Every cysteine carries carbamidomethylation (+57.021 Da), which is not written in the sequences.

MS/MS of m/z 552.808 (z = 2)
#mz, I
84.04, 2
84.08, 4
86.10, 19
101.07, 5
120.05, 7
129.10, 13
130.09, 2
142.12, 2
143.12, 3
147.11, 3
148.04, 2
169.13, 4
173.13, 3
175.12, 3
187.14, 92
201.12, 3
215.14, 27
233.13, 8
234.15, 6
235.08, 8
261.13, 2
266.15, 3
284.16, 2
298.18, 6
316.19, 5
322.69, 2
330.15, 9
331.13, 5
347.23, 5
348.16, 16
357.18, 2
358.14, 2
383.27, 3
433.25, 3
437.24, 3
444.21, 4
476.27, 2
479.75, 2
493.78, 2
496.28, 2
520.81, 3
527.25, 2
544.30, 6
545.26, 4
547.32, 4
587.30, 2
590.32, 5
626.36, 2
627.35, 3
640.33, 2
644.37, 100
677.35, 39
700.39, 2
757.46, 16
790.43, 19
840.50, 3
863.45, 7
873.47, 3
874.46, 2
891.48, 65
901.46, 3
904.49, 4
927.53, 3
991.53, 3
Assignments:
y1 +R: 175.12
y5: 547.32
y6 +P: 644.37
y6 2+: 322.69
y7 +I: 757.46
y8 +M[Oxidation]: 904.49
y9 +S: 991.53
b2 +LS: 201.12
b3 +M[Oxidation]: 348.16
y6-H2O: 626.36
y6-NH3: 627.35
y8-CH4SO: 840.50
y9-CH4SO: 927.53
b3-CH4SO: 284.16
b3-H2O: 330.15
a2: 173.13
prec-CH4SO 2+: 520.81
internal IPS: 298.18
internal PSAT: 357.18
immonium L/I: 86.10
Plausible peptides:
- LSM[Oxidation]IPSATLR: very high
Cleavages seen: 6 of 9; Neutral mass: 1103.601 Da; Residues whose order the peaks leave open: S6-L9

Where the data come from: The sample was sourced from Borreliella burgdorferi. Sample conditions: run type: fraction series; strain: B31-5A4; extract: total proteome, high pH reversed-phase fractionation; fraction: fraction 13.